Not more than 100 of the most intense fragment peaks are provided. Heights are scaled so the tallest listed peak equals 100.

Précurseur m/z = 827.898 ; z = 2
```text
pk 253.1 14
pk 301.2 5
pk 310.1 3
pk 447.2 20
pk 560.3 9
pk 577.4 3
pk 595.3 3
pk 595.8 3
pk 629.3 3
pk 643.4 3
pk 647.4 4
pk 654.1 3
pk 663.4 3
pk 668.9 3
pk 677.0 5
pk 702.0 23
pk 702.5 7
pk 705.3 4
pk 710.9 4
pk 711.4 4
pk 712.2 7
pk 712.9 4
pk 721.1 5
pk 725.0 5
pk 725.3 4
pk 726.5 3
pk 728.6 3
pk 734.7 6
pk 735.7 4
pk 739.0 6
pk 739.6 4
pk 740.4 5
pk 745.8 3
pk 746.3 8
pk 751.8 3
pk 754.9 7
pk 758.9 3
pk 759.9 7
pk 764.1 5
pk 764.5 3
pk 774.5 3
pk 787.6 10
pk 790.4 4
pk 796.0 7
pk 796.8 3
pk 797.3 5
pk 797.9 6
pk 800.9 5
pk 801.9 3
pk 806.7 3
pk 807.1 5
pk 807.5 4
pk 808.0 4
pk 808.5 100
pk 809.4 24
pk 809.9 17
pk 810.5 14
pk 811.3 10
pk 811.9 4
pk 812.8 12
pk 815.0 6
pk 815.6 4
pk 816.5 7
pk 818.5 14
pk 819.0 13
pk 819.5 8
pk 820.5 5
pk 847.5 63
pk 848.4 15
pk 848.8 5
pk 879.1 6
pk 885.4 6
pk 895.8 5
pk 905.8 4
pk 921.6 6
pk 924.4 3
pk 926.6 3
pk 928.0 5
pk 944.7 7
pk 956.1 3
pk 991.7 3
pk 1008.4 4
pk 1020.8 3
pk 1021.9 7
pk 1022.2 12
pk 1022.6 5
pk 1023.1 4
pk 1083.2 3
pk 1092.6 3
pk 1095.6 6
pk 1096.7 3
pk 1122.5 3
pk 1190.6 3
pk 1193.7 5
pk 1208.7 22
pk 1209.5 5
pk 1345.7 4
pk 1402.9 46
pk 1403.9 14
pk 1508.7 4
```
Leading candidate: HDPPLSSIPC(+47.98)LHYK
P(correct): 85%
Also possible: another sequence or form (prob. 15%)
Mods: trioxidation on C10
Theoretical neutral mass: 1653.7821 Da
Backbone bonds with an ion: 8 of 13
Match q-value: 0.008
From protein: Microprocessor complex subunit DGCR8 (DGCR8, Q8WYQ5)
Protein positions: 343-356
Taxon: Homo sapiens
Residues the ladder does not order: H1-D2, L5-S6, C10-H12
Fragment annotation:
m/z 253.1: b2
m/z 310.1: y2
m/z 447.2: y3 or b4
m/z 560.3: b5 or y4
m/z 629.3: b6-18
m/z 647.4: b6
m/z 702.0: y12^2+
m/z 711.4: y5
m/z 790.4: y6-18
m/z 808.5: y6
m/z 809.4: y6 iso1
m/z 819.0: parent-18^2+
m/z 847.5: b8
m/z 848.4: b8 iso1
m/z 921.6: y7
m/z 926.6: b9-18
m/z 1008.4: y8
m/z 1208.7: y10
m/z 1209.5: y10 iso1
m/z 1345.7: b12
m/z 1402.9: y12
m/z 1403.9: y12 iso1
m/z 1508.7: b13

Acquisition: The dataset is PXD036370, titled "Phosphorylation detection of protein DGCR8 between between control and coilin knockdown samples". Sample source (organism): Homo sapiens. Conditions of this sample: material: DGCR8 protein gel band; genotype: coilin knockdown; extract: in-gel tryptic digest. Digestion of the proteins employed trypsin. Spectra were recorded on Orbitrap Fusion using CID fragmentation. Fragment masses are of low resolution, good to about 0.5 m/z.